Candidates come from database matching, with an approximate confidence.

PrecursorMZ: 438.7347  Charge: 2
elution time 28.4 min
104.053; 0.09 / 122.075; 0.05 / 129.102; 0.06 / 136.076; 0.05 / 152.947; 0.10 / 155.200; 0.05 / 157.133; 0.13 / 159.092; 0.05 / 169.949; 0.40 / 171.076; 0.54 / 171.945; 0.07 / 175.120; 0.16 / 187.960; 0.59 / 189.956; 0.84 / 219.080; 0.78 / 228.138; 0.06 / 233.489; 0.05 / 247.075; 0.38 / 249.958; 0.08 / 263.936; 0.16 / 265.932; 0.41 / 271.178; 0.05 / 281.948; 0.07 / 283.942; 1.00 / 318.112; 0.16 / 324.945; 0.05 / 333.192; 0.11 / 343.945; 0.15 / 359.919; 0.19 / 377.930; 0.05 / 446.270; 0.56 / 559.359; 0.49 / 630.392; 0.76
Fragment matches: 175.120 -> y1, 446.270 -> y4, 559.359 -> y5, 630.392 -> y6, 247.075 -> b2, 318.112 -> b3, 271.178 -> y2-NH3, 219.080 -> a2, 104.053 -> immonium M
Proposed peptides:
#1 DMAISALR - near certain
Modifications: none
Molecular formula: C36H65N11O12S
Calculated monoisotopic mass: 875.4535 Da
Error: +1.5 ppm
Intensity explained: 39%
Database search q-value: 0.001

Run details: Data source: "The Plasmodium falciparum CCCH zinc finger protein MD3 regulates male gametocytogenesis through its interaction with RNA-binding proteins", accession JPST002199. Digested with trypsin. Fragmentation technique: HCD.